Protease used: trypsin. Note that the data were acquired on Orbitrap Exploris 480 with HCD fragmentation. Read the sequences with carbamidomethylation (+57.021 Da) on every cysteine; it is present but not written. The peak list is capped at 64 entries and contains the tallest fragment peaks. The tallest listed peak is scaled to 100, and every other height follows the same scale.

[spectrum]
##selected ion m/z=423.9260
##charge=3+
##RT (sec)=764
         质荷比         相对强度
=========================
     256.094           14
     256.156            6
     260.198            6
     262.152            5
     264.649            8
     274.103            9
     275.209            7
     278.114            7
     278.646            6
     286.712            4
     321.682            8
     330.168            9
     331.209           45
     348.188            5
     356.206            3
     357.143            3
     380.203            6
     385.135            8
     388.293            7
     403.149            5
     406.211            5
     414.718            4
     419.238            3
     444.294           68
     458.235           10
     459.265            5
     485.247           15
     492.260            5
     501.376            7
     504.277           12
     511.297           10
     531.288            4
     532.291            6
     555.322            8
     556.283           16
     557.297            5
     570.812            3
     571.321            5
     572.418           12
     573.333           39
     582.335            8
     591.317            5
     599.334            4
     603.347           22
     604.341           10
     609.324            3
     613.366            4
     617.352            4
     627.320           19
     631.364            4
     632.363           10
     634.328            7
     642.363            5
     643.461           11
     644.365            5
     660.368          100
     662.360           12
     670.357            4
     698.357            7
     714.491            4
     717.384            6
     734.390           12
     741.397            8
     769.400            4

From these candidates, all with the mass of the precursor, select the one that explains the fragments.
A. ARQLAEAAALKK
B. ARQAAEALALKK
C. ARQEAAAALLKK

C = ARQEAAAALLKK. Number of matched b and y ions: 3 for A, 8 for B and 14 for C.

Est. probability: 99%
Peak assignments: 275.209 = y2 | 278.646 = b5²⁺ | 286.712 = y5²⁺ | 356.206 = b3 | 388.293 = y3 | 485.247 = b4 | 501.376 = y4 | 556.283 = b5 | 572.418 = y5 | 627.320 = b6 | 643.461 = y6 | 698.357 = b7 | 714.491 = y7 | 769.400 = b8
Probable second peptide in the scan: DASELVGR (2+), giving 274.103 = b3 | 331.209 = y3 | 403.149 = b4 | 444.294 = y4 | 660.368 = y6